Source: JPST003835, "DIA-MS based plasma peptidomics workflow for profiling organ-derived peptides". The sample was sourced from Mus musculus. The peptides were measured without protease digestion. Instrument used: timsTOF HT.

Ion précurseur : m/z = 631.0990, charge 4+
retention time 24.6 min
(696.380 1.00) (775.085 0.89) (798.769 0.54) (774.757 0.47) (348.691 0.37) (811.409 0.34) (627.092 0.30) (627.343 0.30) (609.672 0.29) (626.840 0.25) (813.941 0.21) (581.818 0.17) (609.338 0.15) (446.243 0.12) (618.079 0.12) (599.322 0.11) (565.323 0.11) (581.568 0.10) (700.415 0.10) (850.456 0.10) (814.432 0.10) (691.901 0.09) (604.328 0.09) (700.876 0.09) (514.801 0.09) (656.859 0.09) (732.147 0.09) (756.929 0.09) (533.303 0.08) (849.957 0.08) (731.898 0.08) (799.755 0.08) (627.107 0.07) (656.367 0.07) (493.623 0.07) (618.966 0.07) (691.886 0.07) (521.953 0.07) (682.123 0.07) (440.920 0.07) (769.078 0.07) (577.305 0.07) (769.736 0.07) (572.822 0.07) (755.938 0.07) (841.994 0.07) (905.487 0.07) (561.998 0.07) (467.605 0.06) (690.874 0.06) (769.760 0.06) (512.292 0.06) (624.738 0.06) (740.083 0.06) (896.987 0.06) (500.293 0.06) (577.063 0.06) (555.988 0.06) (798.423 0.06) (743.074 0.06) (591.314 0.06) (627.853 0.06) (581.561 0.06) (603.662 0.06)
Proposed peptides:
1. KAPSGRMSVLKNLQSLDPSHRIS	90%
Mods: none
Formula: C107H185N35O33S
Precursor error: +2.9 ppm
Cleavages seen: 10 of 22
Protein match: Cholecystokinin (Cck, P09240)
Residues: 71-93
Species: Mus musculus
Neutral mass: 2520.367 Da
Residues the ladder does not order: P3-N12, H20-S23
Peak labels:
(696.380 1.00) [y(6)+] (775.085 0.89) [y(21)+++ isotope] (798.769 0.54) [?] (774.757 0.47) [y(21)+++] (348.691 0.37) [y(6)++] (811.409 0.34) [y(7)+] (627.092 0.30) [?] (627.343 0.30) [y(11)++ isotope] (609.672 0.29) [b(17)+++ isotope] (626.840 0.25) [y(11)++] (813.941 0.21) [?] (581.818 0.17) [?] (609.338 0.15) [b(17)+++] (446.243 0.12) [?] (618.079 0.12) [?] (599.322 0.11) [y(5)+] (565.323 0.11) [?] (581.568 0.10) [?] (700.415 0.10) [?] (850.456 0.10) [?] (814.432 0.10) [?] (691.901 0.09) [b(13)++] (604.328 0.09) [?] (700.876 0.09) [?] (514.801 0.09) [?] (656.859 0.09) [?] (732.147 0.09) [?] (756.929 0.09) [?] (533.303 0.08) [b(15)+++] (849.957 0.08) [?] (731.898 0.08) [?] (799.755 0.08) [?] (627.107 0.07) [?] (656.367 0.07) [?] (493.623 0.07) [?] (618.966 0.07) [?] (691.886 0.07) [?] (521.953 0.07) [?] (682.123 0.07) [?] (440.920 0.07) [?] (769.078 0.07) [?] (577.305 0.07) [?] (769.736 0.07) [?] (572.822 0.07) [?] (755.938 0.07) [b(14)++] (841.994 0.07) [?] (905.487 0.07) [?] (561.998 0.07) [?] (467.605 0.06) [?] (690.874 0.06) [?] (769.760 0.06) [?] (512.292 0.06) [y(4)+] (624.738 0.06) [?] (740.083 0.06) [?] (896.987 0.06) [?] (500.293 0.06) [?] (577.063 0.06) [?] (555.988 0.06) [?] (798.423 0.06) [y(22)+++] (743.074 0.06) [?] (591.314 0.06) [?] (627.853 0.06) [?] (581.561 0.06) [?] (603.662 0.06) [?]